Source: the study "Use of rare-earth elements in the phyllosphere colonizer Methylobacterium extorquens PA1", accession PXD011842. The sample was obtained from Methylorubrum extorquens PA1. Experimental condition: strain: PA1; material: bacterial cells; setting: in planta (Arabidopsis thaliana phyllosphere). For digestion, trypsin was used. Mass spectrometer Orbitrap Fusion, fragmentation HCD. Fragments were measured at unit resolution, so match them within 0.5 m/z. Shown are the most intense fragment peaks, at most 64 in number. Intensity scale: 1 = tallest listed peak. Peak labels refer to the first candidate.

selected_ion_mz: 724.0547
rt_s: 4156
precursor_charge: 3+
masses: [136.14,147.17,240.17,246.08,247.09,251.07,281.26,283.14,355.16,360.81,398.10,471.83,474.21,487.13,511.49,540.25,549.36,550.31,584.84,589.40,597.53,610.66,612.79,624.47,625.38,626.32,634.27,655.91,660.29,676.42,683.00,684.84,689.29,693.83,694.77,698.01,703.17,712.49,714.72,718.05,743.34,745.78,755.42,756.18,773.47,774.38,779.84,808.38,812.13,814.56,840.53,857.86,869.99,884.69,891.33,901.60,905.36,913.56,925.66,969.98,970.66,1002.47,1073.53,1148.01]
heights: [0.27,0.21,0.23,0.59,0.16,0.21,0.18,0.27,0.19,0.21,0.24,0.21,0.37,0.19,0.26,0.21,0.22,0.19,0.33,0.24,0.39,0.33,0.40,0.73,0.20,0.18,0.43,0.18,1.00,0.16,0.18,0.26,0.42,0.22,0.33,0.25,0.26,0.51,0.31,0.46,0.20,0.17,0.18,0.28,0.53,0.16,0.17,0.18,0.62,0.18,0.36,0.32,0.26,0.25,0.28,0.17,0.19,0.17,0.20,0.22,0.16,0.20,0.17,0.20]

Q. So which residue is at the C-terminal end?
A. Arginine, R.

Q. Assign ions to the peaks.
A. 246.08 [y2] | 474.21 [y4] | 589.40 [y5] | 660.29 [y6] | 773.47 [y7] | 901.60 [y8] | 1002.47 [y9] | 1073.53 [y10] | 398.10 [b3] | 511.49 [b4] | 624.47 [b5] | 840.53 [b7] | 549.36 [b9^2] | 584.84 [b10^2] | 756.18 [b13^2] | 755.42 [y7-H2O] | 718.05 [precursor-H2O^3] | 625.38 [b5 13C] | 774.38 [y7 13C]

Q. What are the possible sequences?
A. RLQLLSEEQATQLADLDAR
ID confidence: 99%

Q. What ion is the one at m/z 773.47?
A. The ion observed at m/z 773.47 is y7. It represents the last 7 residues (LADLDAR), charge 1+.

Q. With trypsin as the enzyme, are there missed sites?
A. No cut occurred after R1, so the count is 1.